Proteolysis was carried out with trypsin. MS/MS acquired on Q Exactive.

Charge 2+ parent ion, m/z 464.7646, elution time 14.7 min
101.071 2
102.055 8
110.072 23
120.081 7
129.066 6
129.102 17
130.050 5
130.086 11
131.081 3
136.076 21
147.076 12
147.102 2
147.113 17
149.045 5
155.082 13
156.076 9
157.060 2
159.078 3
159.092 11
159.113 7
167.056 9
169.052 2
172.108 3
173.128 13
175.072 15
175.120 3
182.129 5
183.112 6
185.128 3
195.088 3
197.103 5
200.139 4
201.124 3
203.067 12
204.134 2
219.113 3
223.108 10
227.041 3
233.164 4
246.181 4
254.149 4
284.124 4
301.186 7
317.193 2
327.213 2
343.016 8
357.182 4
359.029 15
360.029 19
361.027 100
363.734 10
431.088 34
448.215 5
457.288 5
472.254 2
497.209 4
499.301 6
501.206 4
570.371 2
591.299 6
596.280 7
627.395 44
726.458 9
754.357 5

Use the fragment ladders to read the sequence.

The precursor m/z of 464.7646 at charge 2+ translates to a neutral mass of 927.515 Da.

y series, C-terminal end first, starting from the mass of water plus a proton (19.018):
y1 147.113: +128.095 = K
y2 204.134: +57.021 = G
y3 301.186: +97.052 = P
y4 457.288: +156.102 = R
y5 570.371: +113.083 = L/I
y6 627.395: +57.024 = G
y7 726.458: +99.063 = V
Delta mass, final y ion to intact peptide (MH+): 202.06 = a gap (could be A + M, or D + S, in either order)

That gives [202.06 Da]VGLRPGK; these steps do not settle the rest. L stands for leucine or isoleucine, which have the same mass.

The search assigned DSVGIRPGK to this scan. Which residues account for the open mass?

DS weighs 202.059, for the gap of 202.06.
Peptide mass: 927.514 Da (calculated).

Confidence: 0.99
Fragment ions: 129.10 -> y1-H2O, 130.09 -> y1-NH3, 147.11 -> y1, 175.07 -> a2, 203.07 -> b2, 204.13 -> y2, 284.12 -> b3-H2O, 301.19 -> y3, 327.21 -> GIR internal, 363.73 -> y7²⁺, 457.29 -> y4, 570.37 -> y5, 627.40 -> y6, 726.46 -> y7